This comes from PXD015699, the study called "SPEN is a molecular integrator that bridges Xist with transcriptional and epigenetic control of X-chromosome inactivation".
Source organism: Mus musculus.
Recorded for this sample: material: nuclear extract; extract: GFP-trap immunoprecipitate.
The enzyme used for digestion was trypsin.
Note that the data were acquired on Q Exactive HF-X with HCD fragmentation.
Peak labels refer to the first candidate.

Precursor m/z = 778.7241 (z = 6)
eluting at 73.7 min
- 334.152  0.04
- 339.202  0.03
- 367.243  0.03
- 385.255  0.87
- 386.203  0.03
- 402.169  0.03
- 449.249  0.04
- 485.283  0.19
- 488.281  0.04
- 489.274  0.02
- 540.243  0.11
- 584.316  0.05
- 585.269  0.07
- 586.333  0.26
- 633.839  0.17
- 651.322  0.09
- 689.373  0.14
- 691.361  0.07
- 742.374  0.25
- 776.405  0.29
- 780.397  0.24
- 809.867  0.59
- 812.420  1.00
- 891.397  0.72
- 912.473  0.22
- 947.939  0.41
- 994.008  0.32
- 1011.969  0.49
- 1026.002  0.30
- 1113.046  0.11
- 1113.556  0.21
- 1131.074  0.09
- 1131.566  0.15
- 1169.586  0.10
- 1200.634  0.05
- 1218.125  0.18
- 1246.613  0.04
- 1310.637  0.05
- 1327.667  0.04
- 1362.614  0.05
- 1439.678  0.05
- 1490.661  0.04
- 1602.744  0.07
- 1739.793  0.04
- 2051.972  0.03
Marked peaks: 385.26 (y_3 +PLR) | 633.84 (y_11++) | 912.47 (y_16++) | 994.01 (y_17++ +Y) | 742.37 (y_19+++ +TH) | 1218.13 (y_21++ +PL) | 812.42 (y_21+++) | 1362.61 (b_11) | 1490.66 (b_12 +Q) | 809.87 (b_13++ +Q) | 540.24 (b_13+++) | 891.40 (b_14++ +Y) | 947.94 (b_15++ +L) | 1011.97 (b_16++ +Q) | 367.24 (y_3-H2O) | 339.20 (int(LQP)) | 449.25 (int(PLTH))
Sequence: VDFADTEHRYQQQYLQPLPLTHYELVTDTFGHRAPDPLR
Match confidence: 0.90
Alternative assignments: -
Modified residues: none; Calculated mass: 4666.2993 Da; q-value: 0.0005; Protein: RNA-binding protein 15 (Rbm15, Q0VBL3); Protein positions: 523-561; Measured neutral mass: 4666.301 Da; Order not fixed by the main ion series: V1-Q11, P17-L18, P19-L20, T21-H22, E24-D28, T29-D36, P37-R39